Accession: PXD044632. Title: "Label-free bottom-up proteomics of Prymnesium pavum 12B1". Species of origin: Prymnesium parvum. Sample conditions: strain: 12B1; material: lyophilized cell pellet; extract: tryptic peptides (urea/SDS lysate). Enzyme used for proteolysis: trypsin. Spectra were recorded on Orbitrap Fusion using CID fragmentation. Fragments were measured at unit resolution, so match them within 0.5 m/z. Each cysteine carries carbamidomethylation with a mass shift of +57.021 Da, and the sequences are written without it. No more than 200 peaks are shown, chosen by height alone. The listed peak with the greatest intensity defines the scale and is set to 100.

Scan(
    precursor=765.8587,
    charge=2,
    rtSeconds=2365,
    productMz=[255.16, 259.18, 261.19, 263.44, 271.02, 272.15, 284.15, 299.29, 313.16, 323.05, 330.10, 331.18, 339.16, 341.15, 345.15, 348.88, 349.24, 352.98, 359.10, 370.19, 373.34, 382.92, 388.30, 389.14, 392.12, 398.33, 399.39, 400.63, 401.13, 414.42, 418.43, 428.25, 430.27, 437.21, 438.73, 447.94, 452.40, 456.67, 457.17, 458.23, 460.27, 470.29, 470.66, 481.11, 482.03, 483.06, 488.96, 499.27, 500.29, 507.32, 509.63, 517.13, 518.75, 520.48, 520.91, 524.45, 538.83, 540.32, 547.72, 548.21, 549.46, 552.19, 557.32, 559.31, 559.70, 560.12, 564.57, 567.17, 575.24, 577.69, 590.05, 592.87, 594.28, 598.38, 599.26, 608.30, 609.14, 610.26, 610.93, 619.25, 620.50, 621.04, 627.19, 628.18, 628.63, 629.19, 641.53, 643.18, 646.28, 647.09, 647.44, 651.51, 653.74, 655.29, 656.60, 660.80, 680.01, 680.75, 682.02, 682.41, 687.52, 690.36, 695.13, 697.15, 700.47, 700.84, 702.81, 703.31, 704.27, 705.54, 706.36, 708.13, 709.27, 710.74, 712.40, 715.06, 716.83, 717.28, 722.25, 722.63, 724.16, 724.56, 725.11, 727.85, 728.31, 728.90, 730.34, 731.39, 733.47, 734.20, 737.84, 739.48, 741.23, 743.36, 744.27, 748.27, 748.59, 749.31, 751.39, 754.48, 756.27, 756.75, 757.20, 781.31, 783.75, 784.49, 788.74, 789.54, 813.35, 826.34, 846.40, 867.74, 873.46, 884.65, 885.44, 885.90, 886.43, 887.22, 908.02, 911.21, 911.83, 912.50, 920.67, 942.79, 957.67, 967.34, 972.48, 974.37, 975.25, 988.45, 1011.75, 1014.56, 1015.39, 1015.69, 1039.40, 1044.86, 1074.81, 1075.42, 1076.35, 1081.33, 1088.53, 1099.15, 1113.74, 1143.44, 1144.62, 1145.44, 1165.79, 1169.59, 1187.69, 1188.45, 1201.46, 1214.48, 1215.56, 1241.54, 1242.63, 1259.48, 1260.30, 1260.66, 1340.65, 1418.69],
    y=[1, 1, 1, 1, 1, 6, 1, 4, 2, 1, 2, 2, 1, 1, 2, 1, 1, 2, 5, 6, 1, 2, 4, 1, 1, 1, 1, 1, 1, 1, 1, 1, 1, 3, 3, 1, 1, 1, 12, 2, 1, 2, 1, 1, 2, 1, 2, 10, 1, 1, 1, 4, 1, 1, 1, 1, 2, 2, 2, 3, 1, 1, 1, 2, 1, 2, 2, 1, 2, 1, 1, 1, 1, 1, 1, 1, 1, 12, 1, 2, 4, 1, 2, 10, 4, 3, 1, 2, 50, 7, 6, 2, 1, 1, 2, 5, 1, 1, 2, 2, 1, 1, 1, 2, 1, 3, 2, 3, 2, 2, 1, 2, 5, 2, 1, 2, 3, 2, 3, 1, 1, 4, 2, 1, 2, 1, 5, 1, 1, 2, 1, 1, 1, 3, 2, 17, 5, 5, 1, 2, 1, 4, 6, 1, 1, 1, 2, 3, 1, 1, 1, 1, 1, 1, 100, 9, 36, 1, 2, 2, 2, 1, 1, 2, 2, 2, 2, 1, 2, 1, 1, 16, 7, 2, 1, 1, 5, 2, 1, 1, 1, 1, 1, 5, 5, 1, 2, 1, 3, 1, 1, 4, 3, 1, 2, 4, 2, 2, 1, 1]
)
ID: SASAAEEPPAYGQPR (0.99)
Monoisotopic mass: 1529.7110 Da | Mass error: -5.3 ppm | Backbone bonds with an ion: 8 of 14 | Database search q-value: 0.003 | Measured neutral mass: 1529.703 Da
Annotated peaks:
ion	m/z
y2	272.15
b5-H2O	370.19
b5	388.30
b5 isotope	389.14
y4	457.17
y4 isotope	458.23
b6-H2O	499.27
b6-H2O isotope	500.29
b6	517.13
y5	620.50
b7-H2O	628.18
b7	646.28
b7 isotope	647.09
b8	743.36
b8 isotope	744.27
y8	885.44
y9	1014.56
y9 isotope	1015.39
y10	1143.44
y11	1214.48
y11 isotope	1215.56
b13-NH3	1242.63
b13	1259.48
b13 isotope	1260.30